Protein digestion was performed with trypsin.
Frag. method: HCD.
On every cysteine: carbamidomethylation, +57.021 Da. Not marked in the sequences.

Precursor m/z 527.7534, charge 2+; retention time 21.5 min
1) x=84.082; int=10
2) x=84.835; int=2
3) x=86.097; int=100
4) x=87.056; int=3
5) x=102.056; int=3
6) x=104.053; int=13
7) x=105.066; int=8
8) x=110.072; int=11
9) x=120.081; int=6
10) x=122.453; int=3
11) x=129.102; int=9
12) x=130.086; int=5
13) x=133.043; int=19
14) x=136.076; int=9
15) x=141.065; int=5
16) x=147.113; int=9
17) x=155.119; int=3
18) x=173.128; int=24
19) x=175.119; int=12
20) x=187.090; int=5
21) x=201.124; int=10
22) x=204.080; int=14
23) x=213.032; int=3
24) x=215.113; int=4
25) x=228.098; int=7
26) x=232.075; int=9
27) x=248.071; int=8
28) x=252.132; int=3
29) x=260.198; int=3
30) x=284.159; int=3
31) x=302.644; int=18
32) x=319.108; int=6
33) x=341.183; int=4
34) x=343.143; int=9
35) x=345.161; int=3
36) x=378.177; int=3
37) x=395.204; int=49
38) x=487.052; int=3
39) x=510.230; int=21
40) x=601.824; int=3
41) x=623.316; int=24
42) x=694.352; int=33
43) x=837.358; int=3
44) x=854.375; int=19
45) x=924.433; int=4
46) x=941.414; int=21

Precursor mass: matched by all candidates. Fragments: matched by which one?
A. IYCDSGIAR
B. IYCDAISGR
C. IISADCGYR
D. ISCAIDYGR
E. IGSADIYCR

Answer: D

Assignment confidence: very high, 99%
Annotation: 175.119 [y1], 395.204 [y3], 510.230 [y4], 623.316 [y5], 694.352 [y6], 854.375 [y7], 941.414 [y8], 201.124 [b2], 215.113 [y2-NH3], 378.177 [y3-NH3], 837.358 [y7-NH3], 343.143 [b3-H2O], 173.128 [a2], 204.080 [int. CA-CO], 232.075 [int. CA], 248.071 [int. SC], 319.108 [int. SCA], 345.161 [int. CAI], 86.097 [Imm-L/I], 133.043 [Imm-C(cam)], 136.076 [Imm-Y]